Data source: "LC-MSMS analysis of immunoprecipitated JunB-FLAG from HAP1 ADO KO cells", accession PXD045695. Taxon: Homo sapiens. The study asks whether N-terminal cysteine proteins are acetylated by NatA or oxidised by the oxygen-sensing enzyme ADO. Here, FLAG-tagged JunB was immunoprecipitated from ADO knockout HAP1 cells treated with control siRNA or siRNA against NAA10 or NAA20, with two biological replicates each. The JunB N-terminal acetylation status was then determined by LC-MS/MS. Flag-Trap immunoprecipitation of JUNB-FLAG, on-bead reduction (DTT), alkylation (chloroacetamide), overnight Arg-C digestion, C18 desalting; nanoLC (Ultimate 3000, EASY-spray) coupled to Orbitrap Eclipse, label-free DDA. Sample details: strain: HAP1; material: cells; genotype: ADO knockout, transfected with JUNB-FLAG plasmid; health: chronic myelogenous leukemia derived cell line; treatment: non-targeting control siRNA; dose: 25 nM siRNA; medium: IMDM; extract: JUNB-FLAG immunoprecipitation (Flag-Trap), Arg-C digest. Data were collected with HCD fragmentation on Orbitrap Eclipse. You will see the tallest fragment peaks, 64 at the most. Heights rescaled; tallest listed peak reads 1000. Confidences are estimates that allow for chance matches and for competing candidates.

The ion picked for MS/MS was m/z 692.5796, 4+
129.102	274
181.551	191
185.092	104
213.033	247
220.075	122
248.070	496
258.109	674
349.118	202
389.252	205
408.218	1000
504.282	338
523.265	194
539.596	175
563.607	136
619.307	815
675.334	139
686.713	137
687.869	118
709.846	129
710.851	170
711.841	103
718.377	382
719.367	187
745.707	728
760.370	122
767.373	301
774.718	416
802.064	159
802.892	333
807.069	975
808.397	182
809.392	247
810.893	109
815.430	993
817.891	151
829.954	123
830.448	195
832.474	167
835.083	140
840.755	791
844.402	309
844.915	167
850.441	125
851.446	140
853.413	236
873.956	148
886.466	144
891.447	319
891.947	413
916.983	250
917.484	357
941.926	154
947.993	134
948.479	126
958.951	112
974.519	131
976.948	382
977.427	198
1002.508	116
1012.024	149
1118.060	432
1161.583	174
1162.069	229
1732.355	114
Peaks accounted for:
389.252  y3 +LTR
504.282  y4 +D
619.307  y5 +D
718.377  y6 +V
815.430  y7 +P
408.218  y7++
886.466  y8 +A
891.447  y16++
947.993  y17++ +I
1012.024  y18++ +Q
1118.060  y20++ +PD
745.707  y20+++
1161.583  y21++ +S
774.718  y21+++
807.069  y22+++ +P
840.755  y23+++ +T
248.070  b2 +SC[+57.0215]
349.118  b3 +T
976.948  b18++
220.075  a2
185.092  int PS
891.947  y16++ iso1
Assignment: SC[+57.0215]TPSPDQISHRASLEDAPVDDLTR (firm, 99%)
Molecular formula: C113H183N35O44S | Theoretical neutral mass: 2766.2879 Da | Intensity explained: 55% | From protein: Zinc finger CCCH-type antiviral protein 1 (ZC3HAV1, Q7Z2W4) | Location: 271-295 | Protein's organism: Homo sapiens | Measured neutral mass: 2766.289 Da | Residues whose order the peaks leave open: S1-C2, P6-D7, S10-D17, L23-R25